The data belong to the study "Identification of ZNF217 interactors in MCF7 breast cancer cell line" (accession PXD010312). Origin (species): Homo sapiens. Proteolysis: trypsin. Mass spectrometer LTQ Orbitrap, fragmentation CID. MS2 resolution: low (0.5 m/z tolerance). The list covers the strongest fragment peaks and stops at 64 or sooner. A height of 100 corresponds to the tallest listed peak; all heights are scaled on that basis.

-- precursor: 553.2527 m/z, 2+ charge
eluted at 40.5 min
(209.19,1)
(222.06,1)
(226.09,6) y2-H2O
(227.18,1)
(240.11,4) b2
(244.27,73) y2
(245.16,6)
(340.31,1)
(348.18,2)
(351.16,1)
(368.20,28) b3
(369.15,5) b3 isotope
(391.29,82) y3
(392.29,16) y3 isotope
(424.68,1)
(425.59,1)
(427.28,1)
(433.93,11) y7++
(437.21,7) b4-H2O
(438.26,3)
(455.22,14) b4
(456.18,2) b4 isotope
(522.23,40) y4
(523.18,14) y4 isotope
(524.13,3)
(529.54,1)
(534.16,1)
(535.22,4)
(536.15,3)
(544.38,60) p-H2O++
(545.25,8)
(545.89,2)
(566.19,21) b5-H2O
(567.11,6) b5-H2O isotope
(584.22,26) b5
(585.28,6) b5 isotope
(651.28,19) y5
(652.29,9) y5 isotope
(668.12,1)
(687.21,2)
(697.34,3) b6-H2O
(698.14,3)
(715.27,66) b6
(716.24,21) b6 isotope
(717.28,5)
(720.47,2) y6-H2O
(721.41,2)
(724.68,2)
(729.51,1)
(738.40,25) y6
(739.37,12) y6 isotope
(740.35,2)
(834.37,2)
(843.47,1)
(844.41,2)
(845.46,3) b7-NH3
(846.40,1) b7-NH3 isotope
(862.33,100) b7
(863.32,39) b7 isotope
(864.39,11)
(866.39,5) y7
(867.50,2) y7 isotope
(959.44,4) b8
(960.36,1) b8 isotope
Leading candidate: [Gln->pyro-Glu]-QQQSEMFPK (very high)
PTMs: cyclisation to pyroglutamate on the N-terminus; Chemical formula: C48H72N12O16S; Explained intensity: 90%; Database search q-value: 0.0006; Observed mass: 1104.491 Da; Order taken from the database: Q1-Q2